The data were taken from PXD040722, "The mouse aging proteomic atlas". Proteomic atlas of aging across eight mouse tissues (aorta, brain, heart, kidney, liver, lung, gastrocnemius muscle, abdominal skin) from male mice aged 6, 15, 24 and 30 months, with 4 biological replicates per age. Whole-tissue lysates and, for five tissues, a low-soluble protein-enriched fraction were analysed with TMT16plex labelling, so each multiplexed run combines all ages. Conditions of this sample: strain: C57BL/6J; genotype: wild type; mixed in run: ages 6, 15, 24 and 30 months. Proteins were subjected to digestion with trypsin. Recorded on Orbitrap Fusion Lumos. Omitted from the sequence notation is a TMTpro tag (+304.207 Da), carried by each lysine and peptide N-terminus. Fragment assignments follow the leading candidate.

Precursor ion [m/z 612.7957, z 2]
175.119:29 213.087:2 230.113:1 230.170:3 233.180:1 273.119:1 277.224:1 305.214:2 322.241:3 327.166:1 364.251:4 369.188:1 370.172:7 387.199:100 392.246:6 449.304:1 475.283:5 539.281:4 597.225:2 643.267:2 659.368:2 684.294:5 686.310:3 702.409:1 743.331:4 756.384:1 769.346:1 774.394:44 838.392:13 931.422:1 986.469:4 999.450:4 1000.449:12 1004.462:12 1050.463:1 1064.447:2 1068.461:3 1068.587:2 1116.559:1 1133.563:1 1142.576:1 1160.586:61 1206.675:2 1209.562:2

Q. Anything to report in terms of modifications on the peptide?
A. Yes, the peptide has oxidation on M2.

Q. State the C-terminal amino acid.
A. R, that is, arginine.

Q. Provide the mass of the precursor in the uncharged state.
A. 1223.577 Da, obtained as 2 × (m/z − 1.00728).

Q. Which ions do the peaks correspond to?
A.
  175.119 y1
  387.199 y3
  686.310 y6
  392.246 b1
  539.281 b2
  838.392 b5
  1050.463 b7
  273.119 y2-17
  369.188 y3-18
  370.172 y3-17
  769.346 y7-64
  475.283 b2-64
  659.368 b4-64
  774.394 b5-64
  986.469 b7-64
  364.251 a1
  213.087 int. DP
  305.214 tag ion

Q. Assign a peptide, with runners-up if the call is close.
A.
1) SM(+15.99)PSDPDR [high]

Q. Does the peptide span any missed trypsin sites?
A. No missed sites.

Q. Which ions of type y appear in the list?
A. y1, y3 and y6.

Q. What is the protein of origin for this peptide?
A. Tumor necrosis factor ligand superfamily member 13 (Tnfsf13, Q9D777), residues 190 to 197; the same sequence is also encoded elsewhere (other genes: 1).